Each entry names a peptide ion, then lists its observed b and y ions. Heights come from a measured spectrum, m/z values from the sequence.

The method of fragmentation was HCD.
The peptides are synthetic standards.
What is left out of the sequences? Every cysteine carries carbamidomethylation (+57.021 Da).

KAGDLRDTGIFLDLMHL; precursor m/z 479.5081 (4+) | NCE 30
132.102/60 y1
200.139/10 b2
257.146/20 y4^2
269.161/350 y2
314.660/10 y5^2
371.202/40 y6^2
372.188/40 b4
378.704/10 b7^2
400.201/180 y3
429.227/10 b8^2
444.736/20 y7^2
457.738/290 b9^2
501.278/60 y8^2
513.285/150 y4
514.280/999 b10^2
515.282/160 y13^3
587.814/719 b11^2
628.312/559 y5
644.356/30 b12^2
701.870/90 b13^2
741.396/200 y6
888.465/30 y7
914.469/50 b9
1027.553/70 b10

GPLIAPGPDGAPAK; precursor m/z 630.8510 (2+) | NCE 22
155.081/40 b2
268.166/180 b3
315.203/40 y3
381.250/210 b4
405.211/30 y9^2
440.730/20 y10^2
443.261/30 y5
452.287/539 b5
497.272/10 y11^2
549.340/20 b6
606.361/10 b7
655.341/20 y7
712.362/40 y8
809.415/999 y9
880.452/460 y10
946.499/30 b11
993.536/110 y11
1106.620/20 y12

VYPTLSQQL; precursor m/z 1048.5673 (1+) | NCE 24
260.160/30 y2
263.139/20 b2
388.219/60 y3
461.239/20 b4
475.251/70 y4
574.324/130 b5
588.335/50 y5
661.356/90 b6
786.436/999 y7
789.414/170 b7
917.473/290 b8
949.499/40 y8

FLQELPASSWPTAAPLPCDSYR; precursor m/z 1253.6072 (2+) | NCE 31
175.119/70 y1
261.160/110 b2
389.218/260 b3
425.214/190 y3
518.261/390 b4
540.241/40 y4
631.345/160 b5
700.272/30 y5
797.325/460 y6
886.467/30 b8
910.409/40 y7
938.438/30 y17^2
1007.461/739 y8
1078.499/340 y9
1149.536/90 y10
1159.578/20 b10
1250.583/70 y11
1347.636/999 y12
1533.715/150 y13
1620.748/150 y14
1707.780/80 y15
1778.817/30 y16
1875.869/629 y17
1988.953/30 y18

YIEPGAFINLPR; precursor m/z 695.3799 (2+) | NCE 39
175.119/60 y1
272.172/260 y2
277.155/280 b2
385.256/80 y3
406.197/20 b3
492.785/50 y9^2
499.299/280 y4
612.383/310 y5
759.451/300 y6
830.488/130 y7
887.510/390 y8
984.562/999 y9
1113.605/180 y10

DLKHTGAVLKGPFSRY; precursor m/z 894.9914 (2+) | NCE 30
182.081/80 y1
494.272/140 b4
595.320/250 b5
648.359/140 y12^2
669.336/170 y5
716.888/999 y13^2
723.378/160 b7
726.357/639 y6
780.936/509 y14^2
804.454/509 b15^2
822.447/200 b8
837.478/460 y15^2
854.452/190 y7
935.531/130 b9
967.536/410 y8
1063.626/100 b10
1066.604/200 y9
1137.641/170 y10
1194.663/729 y11
1295.711/869 y12
1432.770/430 y13

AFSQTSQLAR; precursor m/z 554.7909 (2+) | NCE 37
175.119/190 y1
219.113/360 b2
246.156/120 y2
306.145/60 b3
359.240/130 y3
487.299/120 y4
574.331/440 y5
675.378/999 y6
803.437/290 y7
890.469/819 y8
1037.537/20 y9

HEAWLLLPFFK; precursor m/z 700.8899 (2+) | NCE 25
147.113/100 y1
267.109/999 b2
294.181/190 y2
338.146/270 b3
432.242/40 b7^2
441.250/40 y3
480.769/50 b8^2
524.225/190 b4
538.302/859 y4
554.303/10 b9^2
637.309/180 b5
651.386/220 y5
750.393/300 b6
764.471/210 y6
863.477/529 b7
877.555/250 y7
960.530/20 b8
1063.634/250 y8
1107.599/100 b9
1134.671/719 y9
1254.667/50 b10
1263.714/270 y10

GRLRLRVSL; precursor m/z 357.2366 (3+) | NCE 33
132.102/999 y1
214.130/300 b2
219.134/400 y2
242.161/400 b4^2
372.248/799 y6^2
376.754/200 b6^2
426.288/100 b7^2
428.790/699 y7^2
474.303/400 y4
587.388/300 y5
596.399/100 b5

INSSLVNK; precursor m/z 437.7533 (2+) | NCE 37
147.113/190 y1
228.134/200 b2
261.156/999 y2
315.166/20 b3
360.224/430 y3
402.198/140 b4
473.308/140 y4
560.340/100 y5
647.372/200 y6
761.415/180 y7

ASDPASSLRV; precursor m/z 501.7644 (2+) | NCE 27
159.076/80 b2
274.103/100 b3
274.187/20 y2
365.216/999 y7^2
371.156/40 b4
387.271/30 y3
422.730/240 y8^2
442.193/30 b5
466.246/10 y9^2
474.303/90 y4
529.225/20 b6
561.336/230 y5
632.373/160 y6
729.425/579 y7
844.452/120 y8
931.484/20 y9

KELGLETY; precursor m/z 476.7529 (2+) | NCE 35
182.081/999 y1
258.145/80 b2
283.129/460 y2
371.229/130 b3
386.216/20 b7^2
412.171/10 y3
428.250/100 b4
541.334/240 b5
670.377/290 b6
771.425/150 b7